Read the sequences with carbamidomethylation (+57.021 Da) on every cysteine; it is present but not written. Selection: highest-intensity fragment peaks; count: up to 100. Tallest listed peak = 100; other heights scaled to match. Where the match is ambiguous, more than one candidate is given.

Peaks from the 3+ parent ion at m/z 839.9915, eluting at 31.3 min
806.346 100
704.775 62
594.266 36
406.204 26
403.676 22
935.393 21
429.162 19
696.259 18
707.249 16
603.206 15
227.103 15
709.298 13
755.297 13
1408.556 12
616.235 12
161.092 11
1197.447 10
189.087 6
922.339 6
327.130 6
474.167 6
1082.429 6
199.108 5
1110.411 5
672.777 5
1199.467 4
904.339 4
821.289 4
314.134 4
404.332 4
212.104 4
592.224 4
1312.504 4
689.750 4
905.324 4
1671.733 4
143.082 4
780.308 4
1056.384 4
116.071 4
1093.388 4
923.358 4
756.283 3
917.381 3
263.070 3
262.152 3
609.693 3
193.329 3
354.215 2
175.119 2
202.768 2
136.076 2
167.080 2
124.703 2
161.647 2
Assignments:
y1 +R 175.119
y2 +S 262.152
y4 +GS 406.204
y6 +GM 594.266
y7 +D 709.298
y8 +P 806.346
y8(2+) 403.676
y9 +E 935.393
y10 +M[Oxidation] 1082.429
y11 +D 1197.447
y13 +PN 1408.556
y13(2+) 704.775
y14(2+) +T 755.297
b2 +ST 189.087
b7 780.308
b10 +DNT 1110.411
y9-18 917.381
y13-64(2+) 672.777
y13-17(2+) 696.259
b10-17 1093.388
a2 161.092
int(TP) 199.108
int(PN) 212.104
int(PE) 227.103
int(DM[Oxidation]) 263.070
int(PES) 314.134
int(PND) 327.130
int(PESD) 429.162
int(PNDM[Oxidation]) 474.167
int(PESDY) 592.224
int(PNDM[Oxidation]E) 603.206
int(PESDYD) 707.249
imm. Y 136.076
Peptide matches:
1) STPESDYDNTPNDM[Oxidation]EPDGMGSSR | 99%
Mods: oxidation on M14; Chemical formula: C98H148N28O46S2; Theoretical neutral mass: 2516.9544 Da; Cleavages seen: 13 of 22; Protein's organism: Homo sapiens; Stretches of unproven order: S1-T2, P3-Y7, D8-N9, P11-N12, G18-M19, G20-S21

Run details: The analysed material came from Homo sapiens. Ion dissociation was performed by HCD.